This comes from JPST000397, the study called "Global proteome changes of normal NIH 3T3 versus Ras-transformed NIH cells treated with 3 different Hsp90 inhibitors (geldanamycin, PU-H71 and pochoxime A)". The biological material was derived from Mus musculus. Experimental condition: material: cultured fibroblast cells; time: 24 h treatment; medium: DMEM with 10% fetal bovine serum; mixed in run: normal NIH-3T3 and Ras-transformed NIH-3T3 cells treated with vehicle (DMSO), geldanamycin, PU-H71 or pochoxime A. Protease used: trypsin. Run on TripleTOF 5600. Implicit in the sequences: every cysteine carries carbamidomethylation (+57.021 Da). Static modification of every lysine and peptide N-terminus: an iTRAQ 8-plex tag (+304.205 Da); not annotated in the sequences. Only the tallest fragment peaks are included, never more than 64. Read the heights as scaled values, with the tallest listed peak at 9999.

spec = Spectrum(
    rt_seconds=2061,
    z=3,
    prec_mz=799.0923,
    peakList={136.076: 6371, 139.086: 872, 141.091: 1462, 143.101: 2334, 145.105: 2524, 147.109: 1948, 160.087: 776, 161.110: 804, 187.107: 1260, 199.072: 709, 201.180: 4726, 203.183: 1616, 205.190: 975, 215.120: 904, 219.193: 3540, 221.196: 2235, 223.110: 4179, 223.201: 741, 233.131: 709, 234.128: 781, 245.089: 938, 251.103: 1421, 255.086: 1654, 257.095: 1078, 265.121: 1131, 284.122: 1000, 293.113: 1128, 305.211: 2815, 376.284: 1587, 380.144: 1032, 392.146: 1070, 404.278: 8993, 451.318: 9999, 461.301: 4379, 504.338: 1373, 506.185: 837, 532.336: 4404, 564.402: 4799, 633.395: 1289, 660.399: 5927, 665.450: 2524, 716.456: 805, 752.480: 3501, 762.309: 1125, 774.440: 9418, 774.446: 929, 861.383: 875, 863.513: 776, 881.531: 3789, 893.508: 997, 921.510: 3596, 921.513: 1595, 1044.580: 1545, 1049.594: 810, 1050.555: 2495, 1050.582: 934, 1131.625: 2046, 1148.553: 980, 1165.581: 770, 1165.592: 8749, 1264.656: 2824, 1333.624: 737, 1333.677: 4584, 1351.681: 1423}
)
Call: VGAQNFEDVSYESTLK
Chance of being right: 99%
Modifications: only the fixed ones
Monoisotopic mass: 2394.2528 Da
Explained intensity: 66%
From protein: Thimet oligopeptidase (Thop1, Q8C1A5)
Residues: 51-66
Observed mass: 2394.255 Da
Residues the ladder does not order: none
Fragment ions: [(136.076, "Imm-Y"), (187.107, "int. VS"), (223.110, "int. SY-28"), (251.103, "int. SY"), (293.113, "int. YE"), (305.211, "whole tag"), (376.284, "a1"), (380.144, "int. SYE"), (392.146, "int. FED"), (404.278, "b1"), (451.318, "y1"), (461.301, "b2"), (504.338, "a3"), (506.185, "int. NFED"), (532.336, "b3"), (564.402, "y2"), (660.399, "b4"), (665.450, "y3"), (752.480, "y4"), (774.440, "b5"), (863.513, "y5-18"), (881.531, "y5"), (921.510, "b6"), (1044.580, "y6"), (1050.555, "b7"), (1131.625, "y7"), (1148.553, "b8-17"), (1165.581, "b8"), (1264.656, "b9"), (1333.677, "b10-18"), (1351.681, "b10")]